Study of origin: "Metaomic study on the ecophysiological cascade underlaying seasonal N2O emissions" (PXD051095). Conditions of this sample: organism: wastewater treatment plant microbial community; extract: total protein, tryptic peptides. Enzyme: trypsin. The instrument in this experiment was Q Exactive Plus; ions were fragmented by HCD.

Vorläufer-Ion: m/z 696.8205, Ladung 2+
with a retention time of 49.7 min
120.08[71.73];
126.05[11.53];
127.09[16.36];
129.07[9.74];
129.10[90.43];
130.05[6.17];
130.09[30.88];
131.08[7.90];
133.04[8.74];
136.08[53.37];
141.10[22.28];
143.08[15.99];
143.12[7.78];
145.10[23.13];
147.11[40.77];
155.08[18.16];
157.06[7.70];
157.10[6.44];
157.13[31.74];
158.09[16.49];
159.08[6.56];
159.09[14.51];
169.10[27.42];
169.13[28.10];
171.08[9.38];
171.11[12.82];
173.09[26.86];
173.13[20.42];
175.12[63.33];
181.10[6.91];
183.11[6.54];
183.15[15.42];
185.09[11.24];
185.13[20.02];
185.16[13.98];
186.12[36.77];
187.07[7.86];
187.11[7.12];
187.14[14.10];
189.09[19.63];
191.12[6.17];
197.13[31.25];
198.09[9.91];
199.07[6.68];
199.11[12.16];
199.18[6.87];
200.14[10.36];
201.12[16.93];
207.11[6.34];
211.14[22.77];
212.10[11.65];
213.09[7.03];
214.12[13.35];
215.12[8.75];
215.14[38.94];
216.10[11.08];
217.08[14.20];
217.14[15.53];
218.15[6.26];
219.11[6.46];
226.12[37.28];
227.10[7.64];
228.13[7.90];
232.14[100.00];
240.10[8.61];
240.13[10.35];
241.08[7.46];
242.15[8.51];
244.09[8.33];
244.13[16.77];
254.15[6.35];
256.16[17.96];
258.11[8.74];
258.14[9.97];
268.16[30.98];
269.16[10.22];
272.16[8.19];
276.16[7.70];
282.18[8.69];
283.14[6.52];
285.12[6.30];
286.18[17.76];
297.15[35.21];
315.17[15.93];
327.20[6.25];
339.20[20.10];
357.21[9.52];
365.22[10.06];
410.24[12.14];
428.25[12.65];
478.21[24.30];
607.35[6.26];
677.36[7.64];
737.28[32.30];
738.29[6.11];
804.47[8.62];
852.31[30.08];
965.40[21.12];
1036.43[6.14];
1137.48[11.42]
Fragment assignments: 175.12 y1 +R, 232.14 y2 +G, 478.21 y4 +MD, 737.28 y7 +GSD, 852.31 y8 +N[+0.9840], 965.40 y9 +L, 1036.43 y10 +A, 1137.48 y11 +T, 143.08 b2 +AA, 256.16 b3 +I, 357.21 b4 +T, 428.25 b5 +A, 158.09 y1-NH3, 215.12 y2-NH3, 339.20 b4-H2O, 410.24 b5-H2O, 268.16 int(AIT-H2O), 286.18 int(AIT)
Putative IDs: {"AAITALN[+0.9840]GSDMDGR": "99%"}
Modifications: deamidation on N7 | Matched intensity: 26% | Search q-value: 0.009 | Protein: RNA-binding protein (rbpA, B3U4S4) | Protein positions: 59-72 | Observed mass: 1391.626 Da